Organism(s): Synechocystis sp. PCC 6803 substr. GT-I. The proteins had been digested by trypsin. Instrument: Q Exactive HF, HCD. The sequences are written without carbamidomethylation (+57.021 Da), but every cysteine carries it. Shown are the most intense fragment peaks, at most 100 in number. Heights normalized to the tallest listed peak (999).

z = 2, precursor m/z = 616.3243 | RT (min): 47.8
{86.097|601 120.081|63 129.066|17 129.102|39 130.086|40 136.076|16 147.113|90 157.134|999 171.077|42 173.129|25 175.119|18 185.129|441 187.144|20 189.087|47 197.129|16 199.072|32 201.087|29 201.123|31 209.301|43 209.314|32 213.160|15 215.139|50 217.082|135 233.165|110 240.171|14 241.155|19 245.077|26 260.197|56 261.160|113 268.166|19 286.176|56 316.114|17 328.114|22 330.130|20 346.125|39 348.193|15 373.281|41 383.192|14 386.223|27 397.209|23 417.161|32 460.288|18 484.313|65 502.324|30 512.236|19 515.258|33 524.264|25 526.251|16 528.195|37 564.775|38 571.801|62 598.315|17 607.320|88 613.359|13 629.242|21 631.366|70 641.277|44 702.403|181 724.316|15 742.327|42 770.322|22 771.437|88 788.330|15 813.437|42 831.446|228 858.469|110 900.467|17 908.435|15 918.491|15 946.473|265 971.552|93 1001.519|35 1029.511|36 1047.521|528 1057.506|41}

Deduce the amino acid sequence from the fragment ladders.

Precursor m/z 616.3243, charge 2+, neutral mass 1230.634 Da.

y-ion ladder, read starting at the C-terminus, from H2O plus a proton (19.018):
y1 147.113: +128.095 = K
y2 260.197: +113.084 = L/I
y3 373.281: +113.084 = L/I
y4 502.324: +129.043 = a mass that would fit E
y5 631.366: +129.042 = E
y6 702.403: +71.037 = A
y7 831.446: +129.043 = E
y8 946.473: +115.027 = D
y9 1047.521: +101.048 = T
Whole peptide (MH+) minus the last y ion: 184.12 = a gap that may be A + L/I (this step gives no order)

b ladder as read from the N-terminus, with a proton (1.007) as the base:
b2 185.129: +184.122 = a gap that may be A + L/I (this step gives no order)
b3 286.176: +101.047 = T

These steps get as far as [gap 184.122]TDEAE[gap 129.043]LLK, leaving the gaps open. L stands for leucine or isoleucine, which have the same mass.

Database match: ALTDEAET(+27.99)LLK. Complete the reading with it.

- AL: calculated 184.121, observed 184.122
- T(+27.99): calculated 129.043, observed 129.043
The whole peptide comes to 1230.634 Da, against 1230.634 measured.

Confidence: fairly high
Fragment assignments:
  86.097 Imm-L/I
  129.102 y1-H2O
  130.086 y1-NH3
  147.113 y1
  157.134 a2
  185.129 b2
  187.144 LT-CO internal
  189.087 TD-CO internal
  197.129 LT-H2O internal
  199.072 TD-H2O internal
  201.087 EA internal
  215.139 LT internal
  217.082 TD internal
  245.077 DE internal
  260.197 y2
  268.166 b3-H2O
  286.176 b3
  316.114 DEA internal
  328.114 TDE-H2O internal
  330.130 EAE internal
  346.125 TDE internal
  373.281 y3
  383.192 b4-H2O
  417.161 TDEA internal
  484.313 y4-H2O
  502.324 y4
  512.236 b5-H2O
  515.258 y9-H2O 2+
  524.264 y9 2+
  571.801 y10-H2O 2+
  607.320 precursor-H2O 2+
  613.359 y5-H2O
  631.366 y5
  702.403 y6
  813.437 y7-H2O
  831.446 y7
  946.473 y8
  1029.511 y9-H2O
  1047.521 y9